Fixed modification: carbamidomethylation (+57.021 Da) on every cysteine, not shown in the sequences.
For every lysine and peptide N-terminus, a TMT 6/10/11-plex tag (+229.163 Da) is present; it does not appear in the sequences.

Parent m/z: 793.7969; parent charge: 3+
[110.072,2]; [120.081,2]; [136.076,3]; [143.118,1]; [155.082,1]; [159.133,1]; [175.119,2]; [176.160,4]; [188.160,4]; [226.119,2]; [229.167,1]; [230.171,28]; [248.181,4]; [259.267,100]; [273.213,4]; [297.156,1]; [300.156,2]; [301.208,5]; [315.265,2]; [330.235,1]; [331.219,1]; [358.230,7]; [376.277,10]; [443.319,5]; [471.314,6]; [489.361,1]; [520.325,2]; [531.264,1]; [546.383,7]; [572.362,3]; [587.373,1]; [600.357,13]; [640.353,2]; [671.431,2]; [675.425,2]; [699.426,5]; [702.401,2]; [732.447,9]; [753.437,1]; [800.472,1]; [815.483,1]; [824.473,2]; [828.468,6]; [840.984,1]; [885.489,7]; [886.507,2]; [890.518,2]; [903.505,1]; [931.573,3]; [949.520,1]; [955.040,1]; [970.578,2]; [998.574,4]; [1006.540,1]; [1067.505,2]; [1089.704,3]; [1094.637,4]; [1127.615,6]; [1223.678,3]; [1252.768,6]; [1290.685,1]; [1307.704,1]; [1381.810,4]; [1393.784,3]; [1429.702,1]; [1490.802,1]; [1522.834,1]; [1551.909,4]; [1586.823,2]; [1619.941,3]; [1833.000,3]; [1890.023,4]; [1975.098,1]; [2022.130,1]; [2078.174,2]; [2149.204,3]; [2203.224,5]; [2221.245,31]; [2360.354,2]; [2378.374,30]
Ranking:
  AGIEVEGIEYKGEGIK, secure, 99%
Modifications: only the fixed ones
Calculated monoisotopic mass: 2378.3666 Da
Explained intensity: 39%
Backbone bonds with an ion: 15 of 15
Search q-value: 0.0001
Source protein: Phenylalanine--tRNA ligase beta subunit (pheT, P17922)
Organism: Bacillus subtilis
Fragment annotation: whole tag = 230.171; b4 = 600.357; y1 = 376.277; y5 = 732.447; b7 = 885.489; b2 = 358.230; y3 = 546.383; y7 = 1252.768; b3 = 471.314; b6 = 828.468; b9 = 1127.615; b5 = 699.426; a3 = 443.319; b1 = 301.208; y10 = 1551.909; a1 = 273.213; y8 = 1381.810; b8 = 998.574; y6 = 1089.704; imm Y = 136.076; a4 = 572.362; a8 = 970.578; a5 = 671.431; y4 = 675.425; b11++ = 824.473; GIE internal = 300.156; y12++ = 890.518; y2 = 489.361; a6 = 800.472; y11++ = 840.984; y13++ = 955.040; b10 = 1290.685; a2 = 330.235

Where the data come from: Taxon: Bacillus subtilis PY79. Proteolysis was carried out with trypsin. Spectrometer: Orbitrap Fusion.